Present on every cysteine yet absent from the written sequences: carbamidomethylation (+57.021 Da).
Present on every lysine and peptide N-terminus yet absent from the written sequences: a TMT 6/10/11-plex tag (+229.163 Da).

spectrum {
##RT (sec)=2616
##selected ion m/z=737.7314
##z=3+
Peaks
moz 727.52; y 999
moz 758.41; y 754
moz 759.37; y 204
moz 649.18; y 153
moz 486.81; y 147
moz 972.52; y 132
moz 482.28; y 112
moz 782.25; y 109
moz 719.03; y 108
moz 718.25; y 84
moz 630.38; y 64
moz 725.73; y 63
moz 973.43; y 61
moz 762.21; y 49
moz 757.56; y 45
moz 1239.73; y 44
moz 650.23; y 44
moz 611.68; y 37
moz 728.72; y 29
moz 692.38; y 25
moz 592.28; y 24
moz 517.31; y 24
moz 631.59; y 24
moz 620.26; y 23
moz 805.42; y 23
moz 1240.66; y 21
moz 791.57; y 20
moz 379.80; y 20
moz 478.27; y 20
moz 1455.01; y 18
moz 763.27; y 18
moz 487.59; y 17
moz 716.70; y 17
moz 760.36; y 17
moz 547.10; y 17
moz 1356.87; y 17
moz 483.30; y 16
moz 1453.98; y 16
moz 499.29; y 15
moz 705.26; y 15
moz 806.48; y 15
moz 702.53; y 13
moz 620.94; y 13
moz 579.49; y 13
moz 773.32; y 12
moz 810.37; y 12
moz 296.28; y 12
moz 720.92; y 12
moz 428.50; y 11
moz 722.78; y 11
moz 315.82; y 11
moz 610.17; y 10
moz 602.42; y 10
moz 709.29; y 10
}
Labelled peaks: 592.28 y5; 649.18 y6; 762.21 y7; 972.52 y9; 486.81 y9²⁺; 727.52 y14²⁺; 791.57 y15²⁺; 517.31 b3; 758.41 b5; 1239.73 b10; 620.26 b10²⁺; 725.73 b12²⁺; 718.25 y14-H2O²⁺; 719.03 y14-NH3²⁺; 782.25 b13²⁺ or y15-H2O²⁺; 650.23 y6 iso1; 759.37 b5 iso1; 763.27 y7 iso1; 973.43 y9 iso1; 1240.66 b10 iso1
Putative peptide: SVTIQPPTGEPLLGNDSTR
Estimated probability: 99%
Not ruled out: none close
Formula: C92[13C]4H160N25[15N]O33; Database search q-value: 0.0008; Source protein: Vang-like protein 1 (VANGL1, Q8TAA9); Position in protein: 45-63; Order not shown by the fragments: S1-T3, P6-E10, P11-L12, N15-R19

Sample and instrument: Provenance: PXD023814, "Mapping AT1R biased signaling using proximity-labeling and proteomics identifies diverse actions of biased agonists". Taxonomy: Homo sapiens. The sample: material: cells (streptavidin-enriched proximity-labeled proteins); genotype: doxycycline-inducible AT1R-APEX overexpression; extract: biotin-streptavidin enrichment; method: TMT multiplexed labeling, Orbitrap. Peptides were produced with trypsin as the protease. Fragmented by CID. Fragments were measured at unit resolution, so match them within 0.5 m/z.